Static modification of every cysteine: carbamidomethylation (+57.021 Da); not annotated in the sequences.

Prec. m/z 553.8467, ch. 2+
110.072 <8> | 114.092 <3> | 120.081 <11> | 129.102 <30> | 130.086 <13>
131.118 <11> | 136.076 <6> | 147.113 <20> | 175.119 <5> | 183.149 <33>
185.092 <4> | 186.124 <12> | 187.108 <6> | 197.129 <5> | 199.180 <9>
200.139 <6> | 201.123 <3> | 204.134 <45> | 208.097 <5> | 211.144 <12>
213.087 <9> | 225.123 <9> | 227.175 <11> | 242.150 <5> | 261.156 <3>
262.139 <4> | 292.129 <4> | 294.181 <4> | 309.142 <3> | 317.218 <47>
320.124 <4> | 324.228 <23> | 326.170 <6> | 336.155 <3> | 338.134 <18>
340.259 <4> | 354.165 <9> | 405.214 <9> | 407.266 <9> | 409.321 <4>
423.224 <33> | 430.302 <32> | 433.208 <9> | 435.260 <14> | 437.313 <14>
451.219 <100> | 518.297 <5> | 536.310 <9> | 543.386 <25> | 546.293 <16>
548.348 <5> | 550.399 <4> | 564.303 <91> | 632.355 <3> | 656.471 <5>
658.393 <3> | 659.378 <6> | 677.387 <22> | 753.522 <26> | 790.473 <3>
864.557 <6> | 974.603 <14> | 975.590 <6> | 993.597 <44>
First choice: LQ[Ammonia-loss]EPILLLGK
Match confidence: 75%
Peak annotations:
147.113 y1
204.134 y2
317.218 y3
430.302 y4
543.386 y5
656.471 y6
753.522 y7
993.597 y9
225.123 b2
354.165 b3
451.219 b4
564.303 b5
677.387 b6
790.473 b7
129.102 y1-H2O
130.086 y1-NH3
186.124 y2-H2O
187.108 y2-NH3
864.557 y8-H2O
975.590 y9-H2O
208.097 b2-NH3
336.155 b3-H2O
433.208 b4-H2O
546.293 b5-H2O
659.378 b6-H2O
197.129 a2
326.170 a3
423.224 a4
536.310 a5
183.149 internal-PI-CO
199.180 internal-IL-CO
211.144 internal-PI
227.175 internal-IL
320.124 internal-Q[Ammonia-loss]EP-H2O
324.228 internal-PIL
338.134 internal-Q[Ammonia-loss]EP
340.259 internal-ILL
437.313 internal-PILL
550.399 internal-PILLL

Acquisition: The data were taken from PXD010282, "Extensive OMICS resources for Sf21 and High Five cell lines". The study covers Spodoptera frugiperda and Trichoplusia ni. Proteins were proteolysed with trypsin. Charge deconvolution was applied to those fragments whose charge was readable.